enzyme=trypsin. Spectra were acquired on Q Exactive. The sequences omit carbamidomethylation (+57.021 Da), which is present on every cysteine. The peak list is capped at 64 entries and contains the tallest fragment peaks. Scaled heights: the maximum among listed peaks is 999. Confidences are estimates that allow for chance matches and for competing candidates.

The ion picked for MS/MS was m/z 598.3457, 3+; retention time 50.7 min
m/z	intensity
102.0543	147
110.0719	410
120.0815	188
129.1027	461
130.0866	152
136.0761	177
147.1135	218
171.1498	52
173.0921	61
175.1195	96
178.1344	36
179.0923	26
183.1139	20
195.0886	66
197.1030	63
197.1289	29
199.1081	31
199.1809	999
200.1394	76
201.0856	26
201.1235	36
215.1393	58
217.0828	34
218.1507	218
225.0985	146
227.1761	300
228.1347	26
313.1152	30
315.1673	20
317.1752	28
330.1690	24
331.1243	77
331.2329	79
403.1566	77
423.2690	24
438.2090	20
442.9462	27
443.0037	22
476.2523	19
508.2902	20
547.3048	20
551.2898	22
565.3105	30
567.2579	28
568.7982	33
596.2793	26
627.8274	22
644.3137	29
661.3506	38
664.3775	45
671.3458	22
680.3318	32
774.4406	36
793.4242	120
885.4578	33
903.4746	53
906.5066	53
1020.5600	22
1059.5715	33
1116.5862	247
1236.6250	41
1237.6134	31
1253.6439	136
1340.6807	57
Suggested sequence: IILLSHGGVEINSEIAK (confident)
Molecular formula: C80H137N21O25
Precursor error: +3.2 ppm
Intensity explained: 73%
Order taken from the database: G8-V9, S13-E14
Annotated peaks:
102.05 immonium E
110.07 immonium H
129.10 y_1-H2O
130.09 y_1-NH3
147.11 y_1
195.09 int. HG
197.10 int. SH-CO
199.18 a_2
200.14 y_2-H2O
201.12 y_2-NH3
217.08 int. SE
218.15 y_2
225.10 int. SH
227.18 b_2
228.13 int. IN
313.12 int. NSE-H2O
315.17 int. INS
331.12 int. NSE
331.23 y_3
547.30 y_5
644.31 y_6-NH3
661.35 y_6
774.44 y_7
885.46 y_8-H2O
903.47 y_8
1059.57 y_10
1116.59 y_11
1236.63 y_12-NH3
1253.64 y_12
1340.68 y_13